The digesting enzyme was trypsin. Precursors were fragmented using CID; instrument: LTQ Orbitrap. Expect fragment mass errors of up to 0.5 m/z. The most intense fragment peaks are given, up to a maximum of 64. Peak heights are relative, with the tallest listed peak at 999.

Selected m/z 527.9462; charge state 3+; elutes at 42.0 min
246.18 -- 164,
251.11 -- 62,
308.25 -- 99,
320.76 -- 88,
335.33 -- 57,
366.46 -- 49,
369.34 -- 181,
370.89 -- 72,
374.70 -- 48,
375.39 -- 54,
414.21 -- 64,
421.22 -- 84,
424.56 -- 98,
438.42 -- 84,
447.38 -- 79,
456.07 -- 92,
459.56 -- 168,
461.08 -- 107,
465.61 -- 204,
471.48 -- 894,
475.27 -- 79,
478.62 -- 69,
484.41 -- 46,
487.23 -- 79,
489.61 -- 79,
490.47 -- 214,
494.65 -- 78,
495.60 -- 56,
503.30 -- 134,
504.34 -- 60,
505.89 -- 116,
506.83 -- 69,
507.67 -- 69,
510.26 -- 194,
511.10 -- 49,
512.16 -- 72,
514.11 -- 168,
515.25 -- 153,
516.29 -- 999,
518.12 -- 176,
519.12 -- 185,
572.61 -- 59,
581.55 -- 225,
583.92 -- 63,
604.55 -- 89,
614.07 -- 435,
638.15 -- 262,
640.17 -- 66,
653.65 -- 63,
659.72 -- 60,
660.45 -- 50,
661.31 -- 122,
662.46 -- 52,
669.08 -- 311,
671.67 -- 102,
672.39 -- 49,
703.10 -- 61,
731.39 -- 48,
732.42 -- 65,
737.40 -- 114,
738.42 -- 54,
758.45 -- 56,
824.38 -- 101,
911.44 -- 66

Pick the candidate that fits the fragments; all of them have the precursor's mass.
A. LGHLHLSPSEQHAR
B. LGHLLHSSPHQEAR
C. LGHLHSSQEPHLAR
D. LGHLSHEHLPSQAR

Final answer: B, LGHLLHSSPHQEAR. b and y ions matched: 15 for A, 19 for B, 9 for C and 12 for D.

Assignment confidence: secure
Peak annotations: 246.18 -> y(2); 308.25 -> b(3); 320.76 -> y(5)^2+; 369.34 -> y(6)^2+; 421.22 -> b(4); 471.48 -> y(12)^3+; 490.47 -> y(13)^3+; 503.30 -> y(4); 504.34 -> y(4) 13C; 581.55 -> y(10)^2+; 604.55 -> b(11)^2+; 638.15 -> y(11)^2+; 669.08 -> b(12)^2+; 737.40 -> y(6); 738.42 -> y(6) 13C; 758.45 -> b(7); 824.38 -> y(7); 911.44 -> y(8)